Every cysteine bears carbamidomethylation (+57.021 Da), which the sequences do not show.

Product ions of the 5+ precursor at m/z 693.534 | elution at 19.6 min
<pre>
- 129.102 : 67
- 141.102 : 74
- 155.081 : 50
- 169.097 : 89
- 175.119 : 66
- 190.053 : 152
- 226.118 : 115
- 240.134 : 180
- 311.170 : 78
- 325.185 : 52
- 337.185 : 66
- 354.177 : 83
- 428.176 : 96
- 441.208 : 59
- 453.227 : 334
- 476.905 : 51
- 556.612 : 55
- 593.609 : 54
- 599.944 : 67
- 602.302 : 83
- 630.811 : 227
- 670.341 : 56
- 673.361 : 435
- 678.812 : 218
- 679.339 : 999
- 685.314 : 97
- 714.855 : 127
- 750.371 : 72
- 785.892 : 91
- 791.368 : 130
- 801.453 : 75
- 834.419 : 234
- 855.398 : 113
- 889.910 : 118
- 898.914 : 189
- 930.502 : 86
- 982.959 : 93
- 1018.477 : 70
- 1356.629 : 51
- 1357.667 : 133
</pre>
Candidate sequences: {"[Acetyl]-M[Oxidation]EEGGRDKAPVQPQQSPAAAPGGTDEKPSGKER": "fairly confident, 90%"}
Chemical formula: C142H231N45O54S
Calculated monoisotopic mass: 3462.6434 Da
Bonds covered: 15 of 32
Protein's organism: Homo sapiens
Precursor neutral mass: 3462.634 Da
Assignments:
<pre>
- 129.102 : 67 "?"
- 141.102 : 74 "internal AP-CO"
- 155.081 : 50 "internal PG"
- 169.097 : 89 "internal AP"
- 175.119 : 66 "y1"
- 190.053 : 152 "b1"
- 226.118 : 115 "internal QP"
- 240.134 : 180 "internal PAA"
- 311.170 : 78 "internal PAAA"
- 325.185 : 52 "internal PVQ"
- 337.185 : 66 "y6^2+"
- 354.177 : 83 "internal QPQ"
- 428.176 : 96 "internal PGGTD"
- 441.208 : 59 "internal PQQS"
- 453.227 : 334 "y13^3+"
- 476.905 : 51 "y14^3+"
- 556.612 : 55 "y17^3+"
- 593.609 : 54 "?"
- 599.944 : 67 "?"
- 602.302 : 83 "y11^2+"
- 630.811 : 227 "y12^2+"
- 670.341 : 56 "?"
- 673.361 : 435 "y6"
- 678.812 : 218 "b12^2+"
- 679.339 : 999 "y13^2+"
- 685.314 : 97 "?"
- 714.855 : 127 "y14^2+"
- 750.371 : 72 "y15^2+"
- 785.892 : 91 "y16^2+"
- 791.368 : 130 "b14^2+"
- 801.453 : 75 "y7"
- 834.419 : 234 "y17^2+"
- 855.398 : 113 "b15^2+"
- 889.910 : 118 "b16-H2O^2+"
- 898.914 : 189 "b16^2+"
- 930.502 : 86 "y8"
- 982.959 : 93 "b18^2+"
- 1018.477 : 70 "b19^2+"
- 1356.629 : 51 "b12"
- 1357.667 : 133 "y13"
</pre>

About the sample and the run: The sample was taken from Homo sapiens. Recorded for this sample: clinical group: histologically normal; time: fetal; material: testis; extract: basic reversed-phase peptide fractionation; method: basic reversed-phase fractionation, LTQ Orbitrap Elite; fraction: 07. The proteins were cleaved with trypsin. The spectra were recorded with HCD fragmentation.